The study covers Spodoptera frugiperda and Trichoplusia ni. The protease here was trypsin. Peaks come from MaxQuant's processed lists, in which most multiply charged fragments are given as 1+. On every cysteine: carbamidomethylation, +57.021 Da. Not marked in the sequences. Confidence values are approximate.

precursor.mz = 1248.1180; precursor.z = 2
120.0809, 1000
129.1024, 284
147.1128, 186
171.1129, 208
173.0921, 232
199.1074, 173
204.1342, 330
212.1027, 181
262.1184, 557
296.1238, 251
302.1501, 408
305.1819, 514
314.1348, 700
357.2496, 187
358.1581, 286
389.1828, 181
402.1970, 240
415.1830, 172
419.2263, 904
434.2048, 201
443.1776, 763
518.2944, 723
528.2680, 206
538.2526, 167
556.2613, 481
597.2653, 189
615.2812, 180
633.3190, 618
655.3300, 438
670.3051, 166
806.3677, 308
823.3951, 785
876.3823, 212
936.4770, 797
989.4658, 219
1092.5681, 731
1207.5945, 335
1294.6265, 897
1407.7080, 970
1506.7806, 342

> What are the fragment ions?
120.0809,imm F
129.1024,y1-18
147.1128,y1
171.1129,internal PT-28
173.0921,b2
199.1074,internal PT
204.1342,y2
212.1027,internal NP
262.1184,internal FN
296.1238,internal PTD-18
302.1501,b3-18
305.1819,y3
314.1348,internal PTD
358.1581,internal DEL
402.1970,y4-17
419.2263,y4
434.2048,b4
443.1776,internal PTDE
518.2944,y5
556.2613,internal PTDEL
615.2812,b6-17
633.3190,y6
655.3300,internal PTDELV
806.3677,y7-17
823.3951,y7
936.4770,y8
989.4658,b9
1092.5681,y10
1207.5945,y11
1294.6265,y12
1407.7080,y13
1506.7806,y14

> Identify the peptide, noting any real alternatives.
ATFNPTDELVLSDGVLW[+3.9949]DVNTGK (prob. 90%)